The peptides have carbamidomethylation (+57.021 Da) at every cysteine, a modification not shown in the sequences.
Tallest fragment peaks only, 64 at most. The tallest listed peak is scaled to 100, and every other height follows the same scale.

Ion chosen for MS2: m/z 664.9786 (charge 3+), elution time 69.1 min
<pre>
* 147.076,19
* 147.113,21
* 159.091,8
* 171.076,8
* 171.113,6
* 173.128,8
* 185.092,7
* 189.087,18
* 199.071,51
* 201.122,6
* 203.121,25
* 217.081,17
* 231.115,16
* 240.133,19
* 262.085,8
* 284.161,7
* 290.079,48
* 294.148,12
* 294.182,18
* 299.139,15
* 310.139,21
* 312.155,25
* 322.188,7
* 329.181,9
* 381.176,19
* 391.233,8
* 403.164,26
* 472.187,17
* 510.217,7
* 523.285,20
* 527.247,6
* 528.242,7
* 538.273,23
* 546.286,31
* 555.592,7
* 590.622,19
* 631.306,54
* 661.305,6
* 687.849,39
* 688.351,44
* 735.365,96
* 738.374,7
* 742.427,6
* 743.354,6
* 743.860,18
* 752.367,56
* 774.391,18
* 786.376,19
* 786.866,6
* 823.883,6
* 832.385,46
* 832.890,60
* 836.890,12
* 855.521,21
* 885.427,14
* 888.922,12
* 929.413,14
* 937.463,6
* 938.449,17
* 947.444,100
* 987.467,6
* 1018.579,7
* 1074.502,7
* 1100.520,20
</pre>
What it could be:
  ESLCEIGEKPDPDQTFK, confident, 99%
Modifications: only the fixed ones | Explained intensity: 65% | Protein match: Cell division cycle protein 27 homolog (CDC27, P30260) | Species: Homo sapiens | Measured neutral mass: 1991.914 Da | Order not fixed by the main ion series: E1-S2, G7-E8, P10-D11, P12-D13, Q14-T15
Explained peaks: y1+ (147.113); internal IG (171.113); internal SL-CO (173.128); a2+ (189.087); b2-H2O+ (199.071); internal SL (201.122); b2+ (217.081); internal CE-CO (262.085); internal CE (290.079); y2+ (294.182); internal PDP (310.139); b3-H2O+ (312.155); internal LCE (403.164); b4-H2O+ (472.187); y4+ (523.285); y9++ (538.273); y11++ (631.306); y12++ (687.849); y12++ isotope (688.351); y6+ (735.365); y13-NH3++ (743.860); y13++ (752.367); y14++ (832.385); y14++ isotope (832.890); y15++ (888.922); y8+ (947.444)

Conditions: The sample was sourced from Homo sapiens. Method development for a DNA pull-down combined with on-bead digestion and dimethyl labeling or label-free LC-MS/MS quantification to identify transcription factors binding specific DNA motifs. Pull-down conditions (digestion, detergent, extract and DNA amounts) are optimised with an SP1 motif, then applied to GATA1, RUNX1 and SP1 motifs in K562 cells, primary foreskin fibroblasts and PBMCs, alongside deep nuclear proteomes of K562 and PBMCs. Sample details: strain: K562; treatment: none (nuclear proteome); extract: nuclear extract, FASP digest; method: label-free, SAX fractionation; fraction: SAX pH 5. Fragmentation was carried out by HCD.